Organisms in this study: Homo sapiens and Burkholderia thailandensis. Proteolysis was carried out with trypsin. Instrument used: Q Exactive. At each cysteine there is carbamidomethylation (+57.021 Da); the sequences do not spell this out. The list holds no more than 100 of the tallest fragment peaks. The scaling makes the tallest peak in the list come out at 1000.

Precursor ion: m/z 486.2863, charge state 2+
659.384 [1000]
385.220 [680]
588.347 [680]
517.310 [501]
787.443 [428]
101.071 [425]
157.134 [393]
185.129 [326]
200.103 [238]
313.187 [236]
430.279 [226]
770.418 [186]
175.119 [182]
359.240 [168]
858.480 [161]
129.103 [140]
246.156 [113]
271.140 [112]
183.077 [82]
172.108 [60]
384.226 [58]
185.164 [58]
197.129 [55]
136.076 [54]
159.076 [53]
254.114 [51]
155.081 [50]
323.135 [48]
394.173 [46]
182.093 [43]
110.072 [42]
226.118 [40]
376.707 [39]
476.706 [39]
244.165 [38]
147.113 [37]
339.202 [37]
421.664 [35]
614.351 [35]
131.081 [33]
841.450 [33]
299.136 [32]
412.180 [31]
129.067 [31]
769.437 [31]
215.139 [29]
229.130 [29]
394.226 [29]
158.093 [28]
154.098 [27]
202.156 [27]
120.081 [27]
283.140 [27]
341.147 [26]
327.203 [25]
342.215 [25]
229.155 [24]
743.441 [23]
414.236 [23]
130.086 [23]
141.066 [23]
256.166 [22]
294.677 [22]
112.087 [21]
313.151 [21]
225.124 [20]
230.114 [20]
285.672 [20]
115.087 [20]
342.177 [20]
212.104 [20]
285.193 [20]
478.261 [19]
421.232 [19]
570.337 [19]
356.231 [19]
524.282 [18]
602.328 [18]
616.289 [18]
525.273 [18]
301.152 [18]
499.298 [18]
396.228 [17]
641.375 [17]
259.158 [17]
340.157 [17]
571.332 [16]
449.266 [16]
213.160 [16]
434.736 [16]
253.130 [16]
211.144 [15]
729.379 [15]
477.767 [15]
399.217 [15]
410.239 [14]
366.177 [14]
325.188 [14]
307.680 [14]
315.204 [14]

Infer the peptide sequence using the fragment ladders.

The neutral mass of the precursor (m/z 486.2863, 2+) is 970.558 Da.

y series (read from the C-terminus; start 19.018, water plus a proton):
y1 175.119: +156.101 = R
y2 246.156: +71.037 = A
y3 359.240: +113.084 = L/I
y4 430.279: +71.039 = A
y5 517.310: +87.031 = S
y6 588.347: +71.037 = A
y7 659.384: +71.037 = A
y8 787.443: +128.059 = Q
y9 858.480: +71.037 = A
Gap between the last y ion and the whole peptide (MH+): 113.09 = L/I

From a start of one proton (1.007), the b ions read from the N-terminal end:
b2 185.129: +184.122 = a mass that would fit A + L/I
b3 313.187: +128.058 = Q
b4 384.226: +71.039 = A

Peptide: LAQAASALAR | calculated mass: 970.556 Da. The mass differences alone cannot distinguish L from I.

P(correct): 99%
Fragment assignments: 659.38 y7 | 385.22 y8-H2O++ | 588.35 y6 | 517.31 y5 | 787.44 y8 | 101.07 Q immonium | 157.13 a2 | 185.13 b2 | 200.10 int. AQ | 313.19 b3 | 430.28 y4 | 770.42 y8-NH3 | 175.12 y1 | 359.24 y3 | 858.48 y9 | 246.16 y2 | 271.14 int. AQA | 172.11 int. AQ-CO | 384.23 b4 | 159.08 int. AS | 131.08 int. AS-CO | 841.45 y9-NH3 | 769.44 y8-H2O | 229.13 y2-NH3 | 394.23 y8++ | 158.09 y1-NH3 | 342.22 y3-NH3 | 141.07 int. AS-H2O | 256.17 int. ALA | 294.68 y6++ | 112.09 R-NH3 immonium | 230.11 int. AAS | 285.67 y6-H2O++ | 342.18 int. AQAA | 212.10 int. AAS-H2O | 285.19 a3 | 421.23 y9-NH3++ | 570.34 y6-H2O | 356.23 a4 | 524.28 b6-H2O | 301.15 int. AASA | 499.30 y5-H2O | 641.38 y7-H2O | 259.16 y5++